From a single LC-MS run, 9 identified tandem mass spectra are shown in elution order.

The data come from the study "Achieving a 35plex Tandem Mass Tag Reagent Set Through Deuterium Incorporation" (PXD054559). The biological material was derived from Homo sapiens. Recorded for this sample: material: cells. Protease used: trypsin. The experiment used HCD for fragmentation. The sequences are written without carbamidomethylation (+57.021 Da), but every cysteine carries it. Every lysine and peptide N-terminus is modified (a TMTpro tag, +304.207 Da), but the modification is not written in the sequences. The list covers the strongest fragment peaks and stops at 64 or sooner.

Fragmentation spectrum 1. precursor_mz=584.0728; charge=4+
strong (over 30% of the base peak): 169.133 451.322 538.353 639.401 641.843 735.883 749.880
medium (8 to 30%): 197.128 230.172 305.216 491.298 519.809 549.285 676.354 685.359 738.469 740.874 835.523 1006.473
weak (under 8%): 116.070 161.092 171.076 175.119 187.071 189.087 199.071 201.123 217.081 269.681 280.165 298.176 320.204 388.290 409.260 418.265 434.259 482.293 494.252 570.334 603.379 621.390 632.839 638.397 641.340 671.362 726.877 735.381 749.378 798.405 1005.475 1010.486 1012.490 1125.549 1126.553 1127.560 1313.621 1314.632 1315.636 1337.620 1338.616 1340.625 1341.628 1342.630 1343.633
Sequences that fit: {"EDKGEDSEPVTSK": "firm"}
Modified residues: only the fixed ones
Formula: C81[13C]21H168N18[15N]6O36
Share of listed intensity explained: 79%
Neutral mass: 2332.262 Da
Explained peaks: {"451.32": "y1+", "538.35": "y2+", "269.68": "y2++", "639.40": "y3+", "320.20": "y3++", "738.47": "y4+", "835.52": "y5+", "418.27": "y5++", "434.26": "b1+", "549.29": "b2+", "491.30": "b3++", "519.81": "b4++", "641.84": "b6++", "685.36": "b7++", "749.88": "b8++", "798.41": "b9++", "621.39": "y3-H2O+", "409.26": "y5-H2O++", "482.29": "b3-H2O++", "632.84": "b6-H2O++", "676.35": "b7-H2O++", "740.87": "b8-H2O++", "161.09": "internal TS-CO", "169.13": "internal PV-CO", "171.08": "internal TS-H2O", "187.07": "internal GE", "189.09": "internal TS", "197.13": "internal PV", "199.07": "internal SE-H2O", "201.12": "internal VT", "217.08": "internal SE", "280.17": "internal PVT-H2O", "298.18": "internal PVT", "305.22": "intact tag"}

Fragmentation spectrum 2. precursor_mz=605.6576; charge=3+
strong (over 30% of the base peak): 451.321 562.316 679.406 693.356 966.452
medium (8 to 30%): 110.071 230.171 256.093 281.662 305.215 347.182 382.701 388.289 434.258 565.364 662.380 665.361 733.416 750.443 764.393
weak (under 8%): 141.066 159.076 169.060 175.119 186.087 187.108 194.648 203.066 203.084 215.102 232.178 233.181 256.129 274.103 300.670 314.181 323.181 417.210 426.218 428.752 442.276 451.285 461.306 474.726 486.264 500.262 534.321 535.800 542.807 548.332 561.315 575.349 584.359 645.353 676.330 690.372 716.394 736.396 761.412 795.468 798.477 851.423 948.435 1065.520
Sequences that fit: {"EQMASDVANNK": "firm"}
Modified residues: only the fixed ones
Formula: C63[13C]14H129N17[15N]4O26S
Share of listed intensity explained: 76%
Neutral mass: 1813.951 Da
Explained peaks: {"451.32": "y1+", "565.36": "y2+", "679.41": "y3+", "750.44": "y4+", "434.26": "b1+", "562.32": "b2+", "693.36": "b3+", "764.39": "b4+", "851.42": "b5+", "966.45": "b6+", "1065.52": "b7+", "548.33": "y2-NH3+", "662.38": "y3-NH3+", "733.42": "y4-NH3+", "676.33": "b3-NH3+", "948.44": "b6-H2O+", "534.32": "a2+", "665.36": "a3+", "736.40": "a4+", "141.07": "internal AS-H2O", "159.08": "internal AS", "186.09": "internal AN", "187.11": "internal DV-CO", "203.07": "internal SD", "203.08": "internal MA", "215.10": "internal DV", "256.09": "internal ASD-H2O", "274.10": "internal ASD", "305.22": "intact tag"}

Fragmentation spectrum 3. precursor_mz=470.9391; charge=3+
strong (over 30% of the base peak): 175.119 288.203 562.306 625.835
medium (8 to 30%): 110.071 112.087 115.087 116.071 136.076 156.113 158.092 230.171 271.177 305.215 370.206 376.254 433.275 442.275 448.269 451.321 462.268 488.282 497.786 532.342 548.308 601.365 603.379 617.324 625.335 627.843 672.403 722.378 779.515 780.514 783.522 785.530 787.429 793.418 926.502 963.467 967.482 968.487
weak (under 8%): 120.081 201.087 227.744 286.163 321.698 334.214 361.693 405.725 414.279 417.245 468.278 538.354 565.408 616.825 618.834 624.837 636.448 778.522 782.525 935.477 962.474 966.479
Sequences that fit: {"YRDAIAEIR": "firm"}
Modified residues: only the fixed ones
Formula: C56[13C]7H104N16[15N]2O18
Share of listed intensity explained: 52%
Neutral mass: 1409.795 Da
Explained peaks: {"175.12": "y1+", "288.20": "y2+", "417.25": "y3+", "488.28": "y4+", "601.37": "y5+", "672.40": "y6+", "787.43": "y7+", "468.28": "b1+", "370.21": "b3++", "405.73": "b4++", "462.27": "b5++", "497.79": "b6++", "562.31": "b7++", "158.09": "y1-NH3+", "271.18": "y2-NH3+", "926.50": "y8-NH3+", "722.38": "b3-NH3+", "361.69": "b3-NH3++", "793.42": "b4-NH3+", "201.09": "internal AE", "112.09": "imm(R-NH3)", "136.08": "imm(Y)", "305.22": "intact tag"}

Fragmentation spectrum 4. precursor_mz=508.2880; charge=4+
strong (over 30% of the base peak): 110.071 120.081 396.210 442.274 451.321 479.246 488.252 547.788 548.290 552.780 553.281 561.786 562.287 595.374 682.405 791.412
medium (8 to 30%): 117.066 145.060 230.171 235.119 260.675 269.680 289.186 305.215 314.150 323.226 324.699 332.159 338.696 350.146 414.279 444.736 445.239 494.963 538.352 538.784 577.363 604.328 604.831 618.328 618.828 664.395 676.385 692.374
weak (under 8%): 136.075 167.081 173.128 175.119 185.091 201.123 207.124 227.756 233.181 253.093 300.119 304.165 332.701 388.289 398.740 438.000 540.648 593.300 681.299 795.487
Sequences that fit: {"HPHDPSFLLSGSK": "firm"}
Modified residues: only the fixed ones
Formula: C80[13C]14H146N20[15N]4O25
Share of listed intensity explained: 78%
Neutral mass: 2029.123 Da
Explained peaks: {"451.32": "y1+", "538.35": "y2+", "269.68": "y2++", "595.37": "y3+", "682.41": "y4+", "795.49": "y5+", "442.27": "b1+", "676.39": "b3+", "338.70": "b3++", "791.41": "b4+", "396.21": "b4++", "444.74": "b5++", "488.25": "b6++", "561.79": "b7++", "618.33": "b8++", "260.68": "y2-H2O++", "577.36": "y3-H2O+", "289.19": "y3-H2O++", "664.40": "y4-H2O+", "332.70": "y4-H2O++", "479.25": "b6-H2O++", "552.78": "b7-H2O++", "414.28": "a1+", "117.07": "internal SG-CO", "145.06": "internal SG", "167.08": "internal PS-H2O", "173.13": "internal LS-CO", "185.09": "internal PS", "201.12": "internal LS", "207.12": "internal PH-CO", "235.12": "internal PH", "253.09": "internal HD", "300.12": "internal DPS", "314.15": "internal PSF-H2O", "332.16": "internal PSF", "350.15": "internal PHD", "681.30": "internal PHDPSF", "110.07": "imm(H)", "120.08": "imm(F)", "305.22": "intact tag", "553.28": "b7-H2O++ isotope", "562.29": "b7++ isotope", "618.83": "b8++ isotope"}

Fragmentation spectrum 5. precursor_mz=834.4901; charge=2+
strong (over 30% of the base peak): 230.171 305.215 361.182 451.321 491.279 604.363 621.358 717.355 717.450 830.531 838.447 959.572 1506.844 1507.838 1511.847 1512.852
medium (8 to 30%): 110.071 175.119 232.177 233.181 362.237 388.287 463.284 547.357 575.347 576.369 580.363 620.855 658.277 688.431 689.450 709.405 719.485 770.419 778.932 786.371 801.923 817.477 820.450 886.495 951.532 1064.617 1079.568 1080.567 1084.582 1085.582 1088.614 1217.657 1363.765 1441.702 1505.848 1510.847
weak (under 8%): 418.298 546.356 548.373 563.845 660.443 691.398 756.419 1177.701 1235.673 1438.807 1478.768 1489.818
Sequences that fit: {"GEILLEEEK": "firm"}
Modified residues: only the fixed ones
Formula: C62[13C]14H128N12[15N]4O24
Share of listed intensity explained: 43%
Neutral mass: 1666.966 Da
Explained peaks: {"451.32": "y1+", "580.36": "y2+", "709.41": "y3+", "838.45": "y4+", "951.53": "y5+", "1064.62": "y6+", "1177.70": "y7+", "362.24": "b1+", "491.28": "b2+", "604.36": "b3+", "717.45": "b4+", "830.53": "b5+", "959.57": "b6+", "1088.61": "b7+", "1217.66": "b8+", "691.40": "y3-H2O+", "463.28": "a2+", "576.37": "a3+", "689.45": "a4+", "305.22": "intact tag"}

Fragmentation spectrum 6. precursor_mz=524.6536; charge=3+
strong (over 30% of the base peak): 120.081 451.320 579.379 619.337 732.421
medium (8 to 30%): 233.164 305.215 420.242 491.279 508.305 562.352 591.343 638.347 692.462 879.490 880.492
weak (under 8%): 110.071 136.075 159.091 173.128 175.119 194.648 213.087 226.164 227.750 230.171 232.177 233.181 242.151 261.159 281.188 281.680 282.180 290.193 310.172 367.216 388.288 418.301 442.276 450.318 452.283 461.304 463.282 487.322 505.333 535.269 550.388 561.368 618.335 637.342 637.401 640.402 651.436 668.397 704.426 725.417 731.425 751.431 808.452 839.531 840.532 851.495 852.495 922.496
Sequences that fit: {"DAQIFIQK with an M+1 precursor": "good"}
Modified residues: only the fixed ones
Formula: C60[13C]14H121N13[15N]4O19
Share of listed intensity explained: 77%
Neutral mass: 1570.939 Da (M+1 peak)
Explained peaks: {"451.32": "y1+", "226.16": "y1++", "579.38": "y2+", "290.19": "y2++", "692.46": "y3+", "839.53": "y4+", "420.24": "b1+", "491.28": "b2+", "619.34": "b3+", "732.42": "b4+", "879.49": "b5+", "561.37": "y2-H2O+", "562.35": "y2-NH3+", "281.68": "y2-NH3++", "463.28": "a2+", "591.34": "a3+", "704.43": "a4+", "851.50": "a5+", "233.16": "internal IF-CO", "242.15": "internal QI", "261.16": "internal IF", "120.08": "imm(F)", "305.22": "intact tag", "282.18": "y2-NH3++ isotope", "840.53": "y4+ isotope", "852.50": "a5+ isotope", "880.49": "b5+ isotope"}
Further peaks fit a co-eluting peptide: FADIGNTVK/3 at m/z 524.98, with y2+ 550.39, b3+ 638.35, y3+ 651.44, b4+ 751.43, b5+ 808.45, b6+ 922.50

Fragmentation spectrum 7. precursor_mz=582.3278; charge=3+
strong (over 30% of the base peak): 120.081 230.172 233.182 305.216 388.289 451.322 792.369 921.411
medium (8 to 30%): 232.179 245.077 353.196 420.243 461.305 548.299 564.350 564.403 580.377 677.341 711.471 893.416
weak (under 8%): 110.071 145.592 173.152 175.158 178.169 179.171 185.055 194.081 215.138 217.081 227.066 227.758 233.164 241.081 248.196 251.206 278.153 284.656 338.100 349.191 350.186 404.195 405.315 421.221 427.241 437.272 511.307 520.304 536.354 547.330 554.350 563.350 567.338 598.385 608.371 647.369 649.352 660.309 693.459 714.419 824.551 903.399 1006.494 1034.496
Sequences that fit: {"DQEDEIFKL": "firm"}
Modified residues: only the fixed ones
Formula: C66[13C]14H127N13[15N]4O25
Share of listed intensity explained: 41%
Neutral mass: 1743.962 Da
Explained peaks: {"564.40": "y2+", "711.47": "y3+", "824.55": "y4+", "420.24": "b1+", "548.30": "b2+", "677.34": "b3+", "792.37": "b4+", "921.41": "b5+", "1034.50": "b6+", "693.46": "y3-H2O+", "660.31": "b3-NH3+", "903.40": "b5-H2O+", "520.30": "a2+", "649.35": "a3+", "893.42": "a5+", "1006.49": "a6+", "120.08": "imm(F)", "305.22": "intact tag"}

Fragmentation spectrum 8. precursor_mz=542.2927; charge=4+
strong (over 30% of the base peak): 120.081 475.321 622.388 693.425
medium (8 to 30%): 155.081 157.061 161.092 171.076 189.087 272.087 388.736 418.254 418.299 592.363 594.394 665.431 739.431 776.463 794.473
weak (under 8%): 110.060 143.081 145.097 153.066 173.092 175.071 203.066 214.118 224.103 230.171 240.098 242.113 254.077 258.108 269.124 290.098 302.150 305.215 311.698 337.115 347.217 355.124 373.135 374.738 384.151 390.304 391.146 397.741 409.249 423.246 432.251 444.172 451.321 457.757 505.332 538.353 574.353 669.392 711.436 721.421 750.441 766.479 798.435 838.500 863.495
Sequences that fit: {"SLSFVPGNDFEMSK": "good"}
Modified residues: only the fixed ones
Formula: C85[13C]14H154N18[15N]4O29S
Share of listed intensity explained: 16%
Neutral mass: 2165.142 Da
Explained peaks: {"451.32": "y1+", "538.35": "y2+", "669.39": "y3+", "798.44": "y4+", "505.33": "b2+", "592.36": "b3+", "739.43": "b4+", "838.50": "b5+", "574.35": "b3-H2O+", "721.42": "b4-H2O+", "711.44": "a4+", "120.08": "imm(F)", "305.22": "intact tag"}

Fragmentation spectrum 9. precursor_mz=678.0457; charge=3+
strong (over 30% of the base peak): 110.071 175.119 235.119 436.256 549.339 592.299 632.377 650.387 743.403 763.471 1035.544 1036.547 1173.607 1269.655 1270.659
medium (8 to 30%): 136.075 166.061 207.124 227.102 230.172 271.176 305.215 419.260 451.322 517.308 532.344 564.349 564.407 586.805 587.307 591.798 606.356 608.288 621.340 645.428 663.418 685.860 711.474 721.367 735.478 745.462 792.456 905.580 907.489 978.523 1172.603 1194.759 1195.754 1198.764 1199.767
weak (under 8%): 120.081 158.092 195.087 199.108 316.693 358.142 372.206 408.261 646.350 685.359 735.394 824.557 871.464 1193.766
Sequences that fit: {"MLTLPHGADEVYILR": "firm"}
Modified residues: only the fixed ones
Formula: C86[13C]7H151N21[15N]2O25S
Share of listed intensity explained: 63%
Neutral mass: 2031.115 Da
Explained peaks: {"175.12": "y1+", "564.35": "y4+", "663.42": "y5+", "792.46": "y6+", "907.49": "y7+", "978.52": "y8+", "1035.54": "y9+", "1172.60": "y10+", "586.81": "y10++", "1269.66": "y11+", "436.26": "b1+", "549.34": "b2+", "650.39": "b3+", "763.47": "b4+", "685.36": "b10++", "158.09": "y1-NH3+", "271.18": "y2-NH3+", "632.38": "b3-H2O+", "745.46": "b4-H2O+", "408.26": "a1+", "735.48": "a4+", "195.09": "internal HG", "207.12": "internal PH-CO", "235.12": "internal PH", "110.07": "imm(H)", "136.08": "imm(Y)", "305.22": "intact tag", "1036.55": "y9+ isotope"}